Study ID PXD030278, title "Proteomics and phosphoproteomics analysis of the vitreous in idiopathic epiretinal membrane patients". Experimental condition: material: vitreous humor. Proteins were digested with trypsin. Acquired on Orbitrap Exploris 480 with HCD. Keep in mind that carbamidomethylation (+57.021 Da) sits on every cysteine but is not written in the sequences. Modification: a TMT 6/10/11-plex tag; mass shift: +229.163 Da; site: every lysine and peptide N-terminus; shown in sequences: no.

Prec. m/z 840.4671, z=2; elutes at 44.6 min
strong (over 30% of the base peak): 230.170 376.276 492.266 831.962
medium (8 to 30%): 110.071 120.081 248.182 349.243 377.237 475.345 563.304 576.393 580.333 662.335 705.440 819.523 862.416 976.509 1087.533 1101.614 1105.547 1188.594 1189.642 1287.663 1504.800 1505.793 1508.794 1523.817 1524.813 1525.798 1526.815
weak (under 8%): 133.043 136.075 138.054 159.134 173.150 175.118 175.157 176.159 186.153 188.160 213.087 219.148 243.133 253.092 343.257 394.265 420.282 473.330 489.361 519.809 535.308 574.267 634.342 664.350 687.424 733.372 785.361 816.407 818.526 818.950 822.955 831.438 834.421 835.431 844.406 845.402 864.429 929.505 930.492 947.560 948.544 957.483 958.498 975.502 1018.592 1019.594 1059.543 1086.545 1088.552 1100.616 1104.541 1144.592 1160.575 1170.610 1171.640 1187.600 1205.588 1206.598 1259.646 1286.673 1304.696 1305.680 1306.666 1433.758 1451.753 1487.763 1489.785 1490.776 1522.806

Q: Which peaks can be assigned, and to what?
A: 230.170 cleaved tag | 376.276 y1 | 489.361 y2 | 576.393 y3 | 687.424 y4-H2O | 705.440 y4 | 733.372 b4 | 818.526 y5 | 831.962 precursor-NH3++ | 834.421 a5 | 835.431 a5 M+1 | 844.406 b5-H2O | 845.402 b5-NH3 | 862.416 b5 | 947.560 y6 | 957.483 b6-H2O | 975.502 b6 | 1086.545 b7-H2O | 1104.541 b7 | 1304.696 y9-H2O | 1305.680 y9-NH3

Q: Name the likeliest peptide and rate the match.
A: QM[Oxidation]VEEIESLK (confidence 0.99)